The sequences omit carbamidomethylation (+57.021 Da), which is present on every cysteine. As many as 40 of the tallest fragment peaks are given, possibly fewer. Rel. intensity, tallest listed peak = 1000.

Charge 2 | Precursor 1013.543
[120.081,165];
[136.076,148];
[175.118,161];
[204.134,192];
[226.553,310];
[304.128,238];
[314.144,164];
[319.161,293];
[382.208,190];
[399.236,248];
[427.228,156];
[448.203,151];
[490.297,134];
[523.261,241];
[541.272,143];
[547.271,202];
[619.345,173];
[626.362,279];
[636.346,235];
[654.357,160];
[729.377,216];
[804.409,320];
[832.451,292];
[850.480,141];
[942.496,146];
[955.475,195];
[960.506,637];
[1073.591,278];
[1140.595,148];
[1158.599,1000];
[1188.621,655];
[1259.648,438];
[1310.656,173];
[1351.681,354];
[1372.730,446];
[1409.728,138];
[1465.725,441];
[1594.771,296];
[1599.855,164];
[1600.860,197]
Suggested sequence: AGGAGLGGILTPTGVGTVVEN[Deamidated]GK, probability 99%
Mods: deamidation on N21; Elemental formula: C87H148N24O31; Calculated monoisotopic mass: 2025.0742 Da; Intensity explained: 59%; Backbone bonds with an ion: 12 of 22; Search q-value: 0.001; Protein: 3-oxoacid CoA-transferase, A subunit (Ferpe_0536, H9UAY1); Residues the ladder does not order: A1-G5, P12-T13, G14-V15, G16-V18, G22-K23
Annotation:
[120.081,165] unknown;
[136.076,148] unknown;
[175.118,161] unknown;
[204.134,192] y2+;
[226.553,310] unknown;
[304.128,238] unknown;
[314.144,164] b5+;
[319.161,293] y3+;
[382.208,190] unknown;
[399.236,248] a6+;
[427.228,156] b6+;
[448.203,151] y4+;
[490.297,134] unknown;
[523.261,241] b8-H2O+;
[541.272,143] b8+;
[547.271,202] y5+;
[619.345,173] unknown;
[626.362,279] a9+;
[636.346,235] b9-H2O+;
[654.357,160] b9+;
[729.377,216] y7-H2O+;
[804.409,320] y8+;
[832.451,292] unknown;
[850.480,141] b11-H2O+;
[942.496,146] y10-H2O+;
[955.475,195] unknown;
[960.506,637] y10+;
[1073.591,278] unknown;
[1140.595,148] y12-H2O+;
[1158.599,1000] y12+;
[1188.621,655] unknown;
[1259.648,438] y13+;
[1310.656,173] unknown;
[1351.681,354] unknown;
[1372.730,446] y14+;
[1409.728,138] unknown;
[1465.725,441] unknown;
[1594.771,296] unknown;
[1599.855,164] y17+;
[1600.860,197] y17+ iso1

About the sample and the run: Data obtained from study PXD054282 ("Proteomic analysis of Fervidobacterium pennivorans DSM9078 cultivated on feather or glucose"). This sample is of Fervidobacterium pennivorans DSM 9078 origin. The digesting enzyme was trypsin. The mass spectrometer was Orbitrap Exploris 480.